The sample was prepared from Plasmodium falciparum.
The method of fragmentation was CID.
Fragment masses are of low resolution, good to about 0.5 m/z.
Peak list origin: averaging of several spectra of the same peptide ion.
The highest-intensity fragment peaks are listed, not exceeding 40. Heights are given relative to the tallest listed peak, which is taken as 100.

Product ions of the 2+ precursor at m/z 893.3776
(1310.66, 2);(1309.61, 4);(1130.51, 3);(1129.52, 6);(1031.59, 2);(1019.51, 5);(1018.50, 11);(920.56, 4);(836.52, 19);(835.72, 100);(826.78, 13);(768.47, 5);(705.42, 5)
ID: TPDYYQSQS[Phospho]SFVQR
P(correct): 0.20
Runners-up: TPDYYQSQSS[Phospho]FVQR [0.20]; TPDYYQS[Phospho]QSSFVQR [0.15]
Fragment ions, assuming the first:
(1310.66, 2) = y10+i;(1309.61, 4) = y10;(1130.51, 3) = y9-NH3+i;(1129.52, 6) = y9-NH3;(1031.59, 2) = ?;(1019.51, 5) = y8+i;(1018.50, 11) = y8;(920.56, 4) = y8-H3PO4;(836.52, 19) = ?;(835.72, 100) = ?;(826.78, 13) = ?;(768.47, 5) = b6;(705.42, 5) = y6-H3PO4